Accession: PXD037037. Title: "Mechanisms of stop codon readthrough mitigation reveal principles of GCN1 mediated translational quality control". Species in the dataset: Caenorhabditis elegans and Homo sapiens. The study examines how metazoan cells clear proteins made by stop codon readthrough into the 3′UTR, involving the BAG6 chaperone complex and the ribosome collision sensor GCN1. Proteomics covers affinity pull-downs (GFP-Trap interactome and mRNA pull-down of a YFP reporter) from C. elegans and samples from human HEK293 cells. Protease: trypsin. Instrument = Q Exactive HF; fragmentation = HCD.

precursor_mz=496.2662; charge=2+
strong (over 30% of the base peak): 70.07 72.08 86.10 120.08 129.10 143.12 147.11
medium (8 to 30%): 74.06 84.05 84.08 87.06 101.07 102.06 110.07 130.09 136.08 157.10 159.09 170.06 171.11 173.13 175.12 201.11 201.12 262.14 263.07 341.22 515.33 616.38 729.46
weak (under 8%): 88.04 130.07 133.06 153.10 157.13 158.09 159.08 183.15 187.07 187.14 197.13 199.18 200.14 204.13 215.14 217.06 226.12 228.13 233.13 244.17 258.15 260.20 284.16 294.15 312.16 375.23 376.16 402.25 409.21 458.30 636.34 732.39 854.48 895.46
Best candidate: M[+15.9949]DLTLLNR (0.99)
Calculated monoisotopic mass: 990.5168 Da | Precursor error: +1.0 ppm | Explained intensity: 25% | Cleavages seen: 5 of 7 | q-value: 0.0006 | Observed mass: 990.518 Da
Assignments:
175.12	y1+
402.25	y3+
515.33	y4+
616.38	y5+
729.46	y6+
263.07	b2+
376.16	b3+
158.09	y1-NH3+
312.16	b3-CH4SO+
341.22	internal LLN
74.06	imm. T
86.10	imm. L/I
87.06	imm. N
88.04	imm. D